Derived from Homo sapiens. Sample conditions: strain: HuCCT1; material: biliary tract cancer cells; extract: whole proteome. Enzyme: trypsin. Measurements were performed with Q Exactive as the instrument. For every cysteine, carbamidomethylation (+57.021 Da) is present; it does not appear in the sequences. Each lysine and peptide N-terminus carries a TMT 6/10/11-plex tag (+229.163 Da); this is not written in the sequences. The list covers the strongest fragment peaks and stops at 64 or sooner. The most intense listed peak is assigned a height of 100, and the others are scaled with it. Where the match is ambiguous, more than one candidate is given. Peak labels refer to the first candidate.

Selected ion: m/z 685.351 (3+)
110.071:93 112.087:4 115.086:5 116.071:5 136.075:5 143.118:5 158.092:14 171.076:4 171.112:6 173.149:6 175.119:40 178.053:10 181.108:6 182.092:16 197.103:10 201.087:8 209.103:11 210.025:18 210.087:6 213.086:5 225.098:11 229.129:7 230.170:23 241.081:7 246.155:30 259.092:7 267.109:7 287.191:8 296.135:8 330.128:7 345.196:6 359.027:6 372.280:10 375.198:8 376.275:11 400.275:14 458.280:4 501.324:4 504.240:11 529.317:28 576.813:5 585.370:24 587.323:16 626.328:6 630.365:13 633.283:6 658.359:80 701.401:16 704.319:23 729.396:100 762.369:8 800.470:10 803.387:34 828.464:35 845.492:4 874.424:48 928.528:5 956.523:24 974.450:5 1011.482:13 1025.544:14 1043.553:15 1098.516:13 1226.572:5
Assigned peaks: y1 at 175.119, y2 at 246.155, y3 at 375.198, y4 at 504.240, y5 at 633.283, y6 at 704.319, y7 at 803.387, y8 at 874.424, y9 at 1011.482, y10 at 1098.516, y11 at 1226.572, b1 at 287.191, b2 at 400.275, b3 at 529.317, b4 at 658.359, b5 at 729.396, b6 at 828.464, b7 at 956.523, b8 at 1043.553, b10 2+ at 626.328, y1-NH3 at 158.092, y2-NH3 at 229.129, b8-H2O at 1025.544, a2 at 372.280, a3 at 501.324, a4 at 630.365, a5 at 701.401, a6 at 800.470, a7 at 928.528, internal AV-CO at 143.118, internal AV at 171.112, internal HA-CO at 181.108, internal SH-CO at 197.103, internal Q[Deamidated]A at 201.087, internal HA at 209.103, internal SH at 225.098, internal EQ[Deamidated]-H2O at 241.081, internal EQ[Deamidated] at 259.092, internal SHA at 296.135, internal EQ[Deamidated]A at 330.128, imm H at 110.071, imm R-NH3 at 112.087, whole tag at 230.170
Call: GIEQ[Deamidated]AVQSHAVAEEEAR, 99%
PTMs: deamidation on Q4
Calculated mass: 2053.0279 Da
Share of listed intensity explained: 83%
Cleavages seen: 16 of 16
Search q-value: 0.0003
Source protein: MICOS complex subunit MIC60 (IMMT, Q16891)
Residues: 548-564
Organism: Homo sapiens
Order not fixed by the main ion series: none